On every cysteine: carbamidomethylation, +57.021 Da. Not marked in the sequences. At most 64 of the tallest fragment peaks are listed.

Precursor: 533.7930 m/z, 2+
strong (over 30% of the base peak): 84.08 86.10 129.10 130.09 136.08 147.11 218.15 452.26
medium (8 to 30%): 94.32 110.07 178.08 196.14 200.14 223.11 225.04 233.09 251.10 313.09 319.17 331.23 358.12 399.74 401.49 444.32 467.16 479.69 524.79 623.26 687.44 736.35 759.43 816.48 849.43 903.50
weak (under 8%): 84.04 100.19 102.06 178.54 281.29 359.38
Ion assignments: 84.04 is Imm-E-H2O | 84.08 is Imm-K-NH3 | 86.10 is Imm-L/I | 102.06 is Imm-E | 129.10 is y1-H2O+ | 130.09 is y1-NH3+ | 136.08 is Imm-Y | 147.11 is y1+ | 200.14 is y2-H2O+ | 218.15 is y2+ | 223.11 is a2+ | 233.09 is b2-H2O+ | 251.10 is b2+ | 331.23 is y3+ | 399.74 is y7-H2O++ | 444.32 is y4+ | 452.26 is y8++ | 524.79 is parent-H2O++ | 623.26 is b5+ | 687.44 is y6+ | 736.35 is b6+ | 816.48 is y7+ | 849.43 is b7+ | 903.50 is y8+
Peptide call: YSEKDIIAK, probability 0.99
PTMs: none
Bond coverage: 7 of 8
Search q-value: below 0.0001
Protein's organism: Bacillus atrophaeus
Neutral mass: 1065.571 Da
Residues the ladder does not order: K4-D5

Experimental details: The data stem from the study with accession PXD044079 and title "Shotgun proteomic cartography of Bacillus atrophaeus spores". In terms of species, the sample is from Bacillus atrophaeus ATCC 9372. Conditions of this sample: strain: ATCC 9372; material: spores; extract: SDS-PAGE single band, trypsin digest. Digestion: trypsin. The instrument was Q Exactive HF.